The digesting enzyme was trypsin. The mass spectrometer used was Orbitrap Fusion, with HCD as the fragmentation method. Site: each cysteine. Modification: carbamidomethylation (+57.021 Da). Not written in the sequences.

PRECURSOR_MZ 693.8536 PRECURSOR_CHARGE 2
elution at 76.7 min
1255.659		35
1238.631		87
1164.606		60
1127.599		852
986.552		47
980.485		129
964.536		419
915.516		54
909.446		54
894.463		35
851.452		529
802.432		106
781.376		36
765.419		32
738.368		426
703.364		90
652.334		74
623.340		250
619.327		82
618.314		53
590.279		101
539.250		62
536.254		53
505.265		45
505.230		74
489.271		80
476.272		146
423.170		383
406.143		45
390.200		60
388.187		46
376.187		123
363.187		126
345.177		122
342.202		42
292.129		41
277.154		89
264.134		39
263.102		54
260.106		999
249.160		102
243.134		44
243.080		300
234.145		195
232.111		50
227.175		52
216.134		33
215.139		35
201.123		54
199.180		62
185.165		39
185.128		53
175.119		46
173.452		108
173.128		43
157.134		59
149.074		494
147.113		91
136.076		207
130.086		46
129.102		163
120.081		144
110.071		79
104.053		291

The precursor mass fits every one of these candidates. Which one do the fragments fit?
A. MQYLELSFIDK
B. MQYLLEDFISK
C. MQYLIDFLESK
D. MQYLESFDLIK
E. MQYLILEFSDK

Answer: C
The number of matched b and y ions is 8 for A, 10 for B, 13 for C, 8 for D and 9 for E.

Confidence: very high
Fragment matches: 260.106 (b2), 1127.599 (y9), 851.452 (y7), 738.368 (y6), 964.536 (y8), 423.170 (b3), 243.080 (b2-NH3), 104.053 (imm M), 623.340 (y5), 136.076 (imm Y), 234.145 (y2), 129.102 (y1-H2O), 476.272 (y4), 120.081 (imm F), 363.187 (y3), 376.187 (int. IDF), 345.177 (y3-H2O), 249.160 (int. YL-CO), 147.113 (y1), 277.154 (int. YL), 1238.631 (y10-NH3), 619.327 (y10-H2O++), 489.271 (int. LIDF), 505.230 (int. DFLE), 199.180 (int. LI-CO), 390.200 (int. FLE), 263.102 (int. DF), 536.254 (b4), 227.175 (int. LI), 232.111 (a2), 130.086 (y1-NH3), 406.143 (b3-NH3), 505.265 (int. YLID), 243.134 (int. LE), 342.202 (int. LID), 292.129 (int. QY), 264.134 (int. QY-CO), 1255.659 (y10), 215.139 (int. LE-CO), 216.134 (y2-H2O)